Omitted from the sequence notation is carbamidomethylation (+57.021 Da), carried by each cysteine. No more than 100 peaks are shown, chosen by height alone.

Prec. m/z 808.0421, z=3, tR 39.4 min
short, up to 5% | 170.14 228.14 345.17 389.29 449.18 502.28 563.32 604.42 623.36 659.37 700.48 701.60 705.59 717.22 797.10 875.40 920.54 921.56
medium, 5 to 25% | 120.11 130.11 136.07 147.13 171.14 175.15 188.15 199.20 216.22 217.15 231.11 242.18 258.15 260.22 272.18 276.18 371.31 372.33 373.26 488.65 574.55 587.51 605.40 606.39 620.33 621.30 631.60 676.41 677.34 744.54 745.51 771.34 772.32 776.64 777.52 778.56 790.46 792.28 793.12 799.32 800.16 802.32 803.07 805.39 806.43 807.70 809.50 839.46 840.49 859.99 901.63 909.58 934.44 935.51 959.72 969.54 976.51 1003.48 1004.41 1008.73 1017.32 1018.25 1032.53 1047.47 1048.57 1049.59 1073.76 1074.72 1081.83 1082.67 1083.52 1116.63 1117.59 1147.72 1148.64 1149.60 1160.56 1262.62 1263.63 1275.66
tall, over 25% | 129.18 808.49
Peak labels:
147.13	y(1) +K
260.22	y(2) +I
389.29	y(3) +E
605.40	y(5) +SE
676.41	y(6) +A
839.46	y(7) +Y
976.51	y(8) +H
574.55	y(10)²⁺ +GN
1262.62	y(11) +D
959.72	y(17)²⁺
276.18	b(2) +KF
620.33	b(5) +NDD
677.34	b(6) +G
805.39	b(7) +Q
934.44	b(8) +E
1047.47	b(9) +L
1160.56	b(10) +I
1275.66	b(11) +D
909.58	b(16)²⁺
129.18	y(1)-H2O
242.18	y(2)-H2O
371.31	y(3)-H2O
373.26	b(3)-NH3
1147.72	y(20)²⁺ or y(10)
120.11	immonium F
136.07	immonium Y
840.49	y(7) iso1
1263.63	y(11) iso1
Ranking: {"KFNDDGQELIDGNHYASEEIK": 0.99}
Monoisotopic mass: 2421.1084 Da; Share of listed intensity explained: 33%; Protein: Spectrin alpha chain (A0A913XIN2); Protein positions: 423-443; Protein's organism: Exaiptasia diaphana

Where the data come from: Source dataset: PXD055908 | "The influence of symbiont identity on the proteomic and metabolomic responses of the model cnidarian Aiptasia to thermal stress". Sample organism: Exaiptasia diaphana. Sample conditions: material: host tissue fraction (symbionts removed). Digestion: trypsin. The spectra come from Orbitrap Fusion Lumos, and fragmentation was by HCD. MS2 resolution: low (0.5 m/z tolerance).